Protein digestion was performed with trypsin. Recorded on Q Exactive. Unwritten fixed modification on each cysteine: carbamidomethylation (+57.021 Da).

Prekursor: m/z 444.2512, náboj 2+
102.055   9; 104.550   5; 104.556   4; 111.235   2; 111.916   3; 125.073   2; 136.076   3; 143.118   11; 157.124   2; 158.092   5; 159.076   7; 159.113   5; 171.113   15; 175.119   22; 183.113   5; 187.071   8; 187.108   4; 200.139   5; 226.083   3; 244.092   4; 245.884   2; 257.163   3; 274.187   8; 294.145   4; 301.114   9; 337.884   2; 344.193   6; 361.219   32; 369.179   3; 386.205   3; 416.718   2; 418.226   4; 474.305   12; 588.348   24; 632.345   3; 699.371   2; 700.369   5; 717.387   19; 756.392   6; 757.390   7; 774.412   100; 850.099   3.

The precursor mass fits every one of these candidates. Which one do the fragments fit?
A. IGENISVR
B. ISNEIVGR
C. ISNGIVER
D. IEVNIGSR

IGENISVR (A).

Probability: 0.99
Fragment annotation:
- 102.055: Imm-E
- 143.118: a2
- 158.092: y1-NH3
- 159.076: internal-GE-CO
- 159.113: internal-SV-CO
- 171.113: b2
- 175.119: y1
- 187.071: internal-GE
- 187.108: internal-SV
- 226.083: internal-EN-H2O
- 244.092: internal-EN
- 257.163: y2-NH3
- 274.187: y2
- 301.114: internal-GEN
- 344.193: y3-NH3
- 361.219: y3
- 474.305: y4
- 588.348: y5
- 700.369: y6-NH3
- 717.387: y6
- 757.390: y7-NH3
- 774.412: y7